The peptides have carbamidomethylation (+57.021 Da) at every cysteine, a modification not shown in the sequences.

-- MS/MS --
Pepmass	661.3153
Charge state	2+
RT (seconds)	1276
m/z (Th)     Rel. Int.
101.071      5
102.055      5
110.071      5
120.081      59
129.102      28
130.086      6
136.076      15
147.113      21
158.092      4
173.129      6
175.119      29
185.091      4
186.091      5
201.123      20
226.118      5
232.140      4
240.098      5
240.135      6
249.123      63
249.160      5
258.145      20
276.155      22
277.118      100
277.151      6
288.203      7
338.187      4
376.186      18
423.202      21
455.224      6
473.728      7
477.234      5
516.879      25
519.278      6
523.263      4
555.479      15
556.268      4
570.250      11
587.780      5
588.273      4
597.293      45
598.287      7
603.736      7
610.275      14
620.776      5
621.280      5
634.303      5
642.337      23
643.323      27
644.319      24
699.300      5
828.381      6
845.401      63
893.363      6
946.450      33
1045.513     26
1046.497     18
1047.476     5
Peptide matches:
  FEVTPNDKDEK, confident, 99%
Modifications: none; Formula: C57H88N14O22; Protein match: Diacylglycerol kinase beta (Dgkb, Q6NS52); Measured neutral mass: 1320.616 Da; Stretches of unproven order: P5-N6, K8-D9
Fragment ions:
| m/z | ion |
|---|---|
| 277.118 | b2 |
| 249.123 | a2 |
| 845.401 | y7 |
| 120.081 | immonium F |
| 946.450 | y8 |
| 129.102 | y1-H2O |
| 1045.513 | y9 |
| 276.155 | y2 |
| 147.113 | y1 |
| 423.202 | y7++ |
| 258.145 | y2-H2O |
| 201.123 | int. VT |
| 376.186 | b3 |
| 570.250 | int. PNDKD |
| 473.728 | y8++ |
| 455.224 | int. PNDK |
| 130.086 | y1-NH3 |
| 519.278 | y4 |
| 173.129 | int. VT-CO |
| 828.381 | y7-NH3 |
| 102.055 | immonium E |
| 634.303 | y5 |
| 587.780 | y10++ |
| 477.234 | b4 |
| 556.268 | b5-H2O |
| 588.273 | b10++ |
| 523.263 | y9++ |

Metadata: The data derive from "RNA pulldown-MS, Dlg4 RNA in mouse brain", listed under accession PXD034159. The sample was prepared from Mus musculus. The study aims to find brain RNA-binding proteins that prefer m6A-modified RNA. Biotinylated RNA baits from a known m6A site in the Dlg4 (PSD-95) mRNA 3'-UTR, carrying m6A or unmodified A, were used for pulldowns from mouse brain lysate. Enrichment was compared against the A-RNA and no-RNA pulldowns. The digesting enzyme was trypsin. MS used: Q Exactive HF.